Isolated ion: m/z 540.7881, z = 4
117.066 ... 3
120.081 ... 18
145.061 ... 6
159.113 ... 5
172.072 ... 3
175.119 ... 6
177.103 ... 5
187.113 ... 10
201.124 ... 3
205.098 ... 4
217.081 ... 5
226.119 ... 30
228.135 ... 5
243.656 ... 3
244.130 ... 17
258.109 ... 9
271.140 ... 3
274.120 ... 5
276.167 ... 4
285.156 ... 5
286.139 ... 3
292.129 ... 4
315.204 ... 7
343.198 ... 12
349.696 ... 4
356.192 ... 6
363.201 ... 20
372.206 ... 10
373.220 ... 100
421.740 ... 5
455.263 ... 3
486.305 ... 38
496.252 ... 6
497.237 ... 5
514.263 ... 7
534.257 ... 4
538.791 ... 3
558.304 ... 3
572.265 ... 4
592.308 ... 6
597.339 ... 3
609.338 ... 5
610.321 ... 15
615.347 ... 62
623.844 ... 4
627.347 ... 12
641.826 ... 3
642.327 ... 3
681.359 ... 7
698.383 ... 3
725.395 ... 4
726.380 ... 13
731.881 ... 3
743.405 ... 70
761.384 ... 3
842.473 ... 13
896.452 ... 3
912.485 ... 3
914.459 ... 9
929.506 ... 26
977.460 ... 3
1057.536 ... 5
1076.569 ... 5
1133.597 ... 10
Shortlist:
* GSVVGNLATDLGFSVQELPTR 99%
Chemical formula: C94H154N26O32
Theoretical neutral mass: 2159.1222 Da
Matched intensity: 93%
Cleavages seen: 18 of 20
Observed mass: 2159.123 Da
Marked peaks:
117.066,a2
120.081,immonium F
145.061,b2
172.072,GN internal
175.119,y1
177.103,GF-CO internal
187.113,y3++
205.098,GF internal
217.081,TD internal
226.119,b3-H2O
228.135,NL internal
243.656,y4++
244.130,b3
258.109,QE internal
271.140,VGN internal
274.120,GFS-H2O internal
276.167,y2
285.156,GNL internal
286.139,DLG internal
292.129,GFS internal
315.204,a4
343.198,b4
356.192,y3-NH3
363.201,y6-H2O++
372.206,y6++
373.220,y3
421.740,y7++
486.305,y4
496.252,b6-H2O
497.237,b6-NH3
514.263,b6
538.791,y9++
597.339,y5-H2O
609.338,b7-H2O
610.321,b7-NH3
615.347,y5
623.844,y11++
627.347,b7
681.359,y12++
698.383,b8
725.395,y6-H2O
726.380,y6-NH3
731.881,y13++
743.405,y6
842.473,y7
896.452,b10-H2O
912.485,y8-NH3
914.459,b10
929.506,y8
1076.569,y9
1133.597,y10

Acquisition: Sample source (organism): Homo sapiens. Peptides were generated by digestion with trypsin. These are HCD spectra.